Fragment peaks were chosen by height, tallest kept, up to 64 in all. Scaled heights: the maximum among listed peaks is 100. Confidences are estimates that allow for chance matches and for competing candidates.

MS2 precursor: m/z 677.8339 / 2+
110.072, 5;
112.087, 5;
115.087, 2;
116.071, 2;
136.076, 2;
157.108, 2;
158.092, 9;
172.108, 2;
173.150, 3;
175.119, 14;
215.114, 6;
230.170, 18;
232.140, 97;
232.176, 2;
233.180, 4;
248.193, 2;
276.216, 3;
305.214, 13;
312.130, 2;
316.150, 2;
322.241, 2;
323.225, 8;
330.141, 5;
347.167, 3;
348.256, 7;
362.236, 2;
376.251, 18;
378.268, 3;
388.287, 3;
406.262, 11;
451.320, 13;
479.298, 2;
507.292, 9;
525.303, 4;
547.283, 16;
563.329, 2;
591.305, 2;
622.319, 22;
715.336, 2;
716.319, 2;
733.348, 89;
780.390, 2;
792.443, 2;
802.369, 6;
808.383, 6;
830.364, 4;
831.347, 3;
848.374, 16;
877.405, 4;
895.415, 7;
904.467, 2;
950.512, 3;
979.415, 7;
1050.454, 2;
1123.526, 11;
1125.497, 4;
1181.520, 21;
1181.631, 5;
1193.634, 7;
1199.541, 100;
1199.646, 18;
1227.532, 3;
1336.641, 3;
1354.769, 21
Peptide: [TMTpro]-AMN[Deamidated]GESIDGR 99%
Elemental formula: C48[13C]7H92N14[15N]2O21S; Calculated monoisotopic mass: 1353.6519 Da; Precursor error: +1.0 ppm; Intensity explained: 57%; Protein: RNA-binding protein 3-like isoform X1 (LOC103051736, A0A9F5INW7); Measured neutral mass: 1353.653 Da; Order taken from the database: G4-E5
Assignments:
| m/z | ion |
|---|---|
| 175.119 | y1 |
| 232.140 | y2 |
| 347.167 | y3 |
| 547.283 | y5 |
| 733.348 | y7 |
| 848.374 | y8 |
| 979.415 | y9 |
| 376.251 | b1 |
| 507.292 | b2 |
| 622.319 | b3 |
| 808.383 | b5 |
| 895.415 | b6 |
| 1123.526 | b8 |
| 157.108 | y1-H2O |
| 158.092 | y1-NH3 |
| 215.114 | y2-NH3 |
| 330.141 | y3-NH3 |
| 715.336 | y7-H2O |
| 716.319 | y7-NH3 |
| 830.364 | y8-H2O |
| 831.347 | y8-NH3 |
| 877.405 | b6-H2O |
| 348.256 | a1 |
| 479.298 | a2 |
| 780.390 | a5 |
| 316.150 | int. SID |
| 112.087 | immonium R-NH3 |
| 305.214 | tag ion |

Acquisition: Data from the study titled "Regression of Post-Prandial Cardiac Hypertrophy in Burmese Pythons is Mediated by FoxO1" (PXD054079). The origin of the sample is Python bivittatus. Sample conditions: material: heart ventricle tissue; mixed: pooled feeding timepoints (TMT multiplex). Protein cleavage by trypsin. Instrument for these spectra: Q Exactive HF-X. Peaks come from MaxQuant's processed lists, in which most multiply charged fragments are given as 1+.